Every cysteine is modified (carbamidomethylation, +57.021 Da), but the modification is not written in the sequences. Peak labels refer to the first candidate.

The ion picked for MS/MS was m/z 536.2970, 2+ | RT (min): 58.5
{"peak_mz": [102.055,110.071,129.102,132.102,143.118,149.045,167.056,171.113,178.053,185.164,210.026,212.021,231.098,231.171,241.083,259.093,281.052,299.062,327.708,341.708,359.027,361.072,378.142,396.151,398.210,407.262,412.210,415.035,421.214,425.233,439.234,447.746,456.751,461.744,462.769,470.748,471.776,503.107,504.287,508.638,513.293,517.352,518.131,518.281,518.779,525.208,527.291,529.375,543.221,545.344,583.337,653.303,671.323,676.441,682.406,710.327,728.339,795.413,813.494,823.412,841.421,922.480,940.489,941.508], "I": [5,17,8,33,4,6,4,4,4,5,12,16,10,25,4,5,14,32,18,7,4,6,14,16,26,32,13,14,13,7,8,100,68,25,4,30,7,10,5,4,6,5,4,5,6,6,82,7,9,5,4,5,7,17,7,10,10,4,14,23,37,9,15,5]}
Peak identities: {"132.102": "y1 +L", "231.171": "y2 +V", "529.375": "y5 +KGL", "676.441": "y6 +F", "813.494": "y7 +H", "471.776": "y8++ +E", "259.093": "b2 +EE", "396.151": "b3 +H", "543.221": "b4 +F", "728.339": "b6 +KG", "841.421": "b7 +L", "421.214": "b7++", "940.489": "b8 +V", "470.748": "b8++", "462.769": "y8-H2O++", "241.083": "b2-H2O", "378.142": "b3-H2O", "525.208": "b4-H2O", "653.303": "b5-H2O", "710.327": "b6-H2O", "823.412": "b7-H2O", "412.210": "b7-H2O++", "922.480": "b8-H2O", "461.744": "b8-H2O++", "102.055": "a1", "231.098": "a2", "527.291": "precursor-H2O++", "143.118": "int GL-CO", "171.113": "int GL", "110.071": "imm H"}
Ranking:
  EEHFKGLVL, probability 0.99
Precursor error: +3.2 ppm
Protein's organism: Bos taurus
Observed mass: 1070.579 Da
Order taken from the database: K5-G6

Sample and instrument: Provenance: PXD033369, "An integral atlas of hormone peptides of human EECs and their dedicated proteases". In terms of species, the sample is from Homo sapiens. The sample: genotype: wild type. Take into account that no protease digestion was applied to these peptides. Instrument | Orbitrap Exploris 480.